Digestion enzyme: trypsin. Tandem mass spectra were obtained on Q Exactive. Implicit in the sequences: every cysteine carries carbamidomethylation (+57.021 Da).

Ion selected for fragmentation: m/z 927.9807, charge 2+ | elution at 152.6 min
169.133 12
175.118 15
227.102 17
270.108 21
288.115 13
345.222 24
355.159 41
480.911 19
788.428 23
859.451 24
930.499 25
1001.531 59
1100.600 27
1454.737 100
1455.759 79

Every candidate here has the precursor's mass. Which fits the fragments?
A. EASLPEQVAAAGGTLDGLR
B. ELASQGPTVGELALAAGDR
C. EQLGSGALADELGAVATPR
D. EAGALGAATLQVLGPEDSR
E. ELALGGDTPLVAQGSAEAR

Option A.

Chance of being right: 0.99
Ions assigned: y1+ = 175.118, internal PE = 227.102, b3-H2O+ = 270.108, b3+ = 288.115, y3+ = 345.222, internal PEQ = 355.159, y8+ = 788.428, y9+ = 859.451, y10+ = 930.499, y11+ = 1001.531, y12+ = 1100.600, y15+ = 1454.737